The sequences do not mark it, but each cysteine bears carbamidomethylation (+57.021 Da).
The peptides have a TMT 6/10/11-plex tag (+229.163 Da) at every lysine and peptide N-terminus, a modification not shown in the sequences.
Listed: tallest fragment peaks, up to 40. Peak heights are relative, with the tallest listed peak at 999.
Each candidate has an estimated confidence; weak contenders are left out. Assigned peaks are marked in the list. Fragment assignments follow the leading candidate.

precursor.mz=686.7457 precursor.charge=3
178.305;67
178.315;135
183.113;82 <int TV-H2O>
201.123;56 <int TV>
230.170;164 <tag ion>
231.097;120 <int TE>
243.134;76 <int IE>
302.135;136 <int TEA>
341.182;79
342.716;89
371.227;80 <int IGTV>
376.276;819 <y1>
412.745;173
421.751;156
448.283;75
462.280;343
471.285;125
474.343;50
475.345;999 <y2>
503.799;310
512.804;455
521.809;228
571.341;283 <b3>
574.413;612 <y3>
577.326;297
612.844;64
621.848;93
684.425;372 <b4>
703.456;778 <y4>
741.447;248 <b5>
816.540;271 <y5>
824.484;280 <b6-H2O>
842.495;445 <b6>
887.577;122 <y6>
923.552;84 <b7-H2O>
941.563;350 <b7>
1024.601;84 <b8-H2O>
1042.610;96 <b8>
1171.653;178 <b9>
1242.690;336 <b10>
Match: VNQIGTVTEAIEVVK - 0.99
Modifications: only the fixed ones
Elemental formula: C86[13C]8H162N20[15N]2O28
Calculated mass: 2057.2138 Da
Precursor error: +0.7 ppm
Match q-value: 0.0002
Order taken from the database: V1-Q3

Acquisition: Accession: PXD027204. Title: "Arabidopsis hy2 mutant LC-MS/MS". The sample material stems from Arabidopsis thaliana. Sample conditions: strain: Col-4; material: seedlings; genotype: wild type; medium: half-strength Murashige and Skoog, 1% sucrose, agar; fraction: 5. Digestion protease: trypsin. Instrument = Orbitrap Fusion Lumos; fragmentation = HCD.